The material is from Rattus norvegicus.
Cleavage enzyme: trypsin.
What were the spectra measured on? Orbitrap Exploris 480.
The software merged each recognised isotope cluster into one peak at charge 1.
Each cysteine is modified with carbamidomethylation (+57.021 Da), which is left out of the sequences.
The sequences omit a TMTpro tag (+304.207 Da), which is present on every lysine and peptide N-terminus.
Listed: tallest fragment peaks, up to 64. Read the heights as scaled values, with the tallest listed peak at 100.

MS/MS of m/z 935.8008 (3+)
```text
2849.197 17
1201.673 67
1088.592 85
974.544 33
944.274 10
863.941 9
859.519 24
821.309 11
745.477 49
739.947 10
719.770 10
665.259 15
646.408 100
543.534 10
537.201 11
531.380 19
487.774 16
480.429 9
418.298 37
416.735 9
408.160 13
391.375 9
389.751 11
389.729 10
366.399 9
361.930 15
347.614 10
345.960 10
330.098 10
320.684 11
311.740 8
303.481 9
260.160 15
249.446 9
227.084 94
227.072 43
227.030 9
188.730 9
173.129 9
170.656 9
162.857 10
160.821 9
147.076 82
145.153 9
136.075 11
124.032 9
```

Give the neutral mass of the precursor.
Taking the proton mass 1.00728 off the m/z and then multiplying by 3 gives 2804.381 Da.

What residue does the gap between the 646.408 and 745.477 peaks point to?
The match is valine (V): gap 99.069, residue mass 99.068.

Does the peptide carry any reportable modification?
Yes (oxidation on M11).

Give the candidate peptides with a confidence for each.
ILDVNDNIPYM[Oxidation]EQSSYTIEIQ
Posterior probability: 90%
Lower-ranked matches: ILDVNDNIP[Oxidation]YMEQSSYTIEIQ (5%)
The fragments leave the site open.

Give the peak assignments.
147.076	y1
260.160	y2
418.298	b1
531.380	b2
646.408	b3
745.477	b4
859.519	b5
974.544	b6
1088.592	b7
1201.673	b8
408.160	PYM[Oxidation] internal
537.201	PYM[Oxidation]E internal
665.259	PYM[Oxidation]EQ internal
136.075	imm Y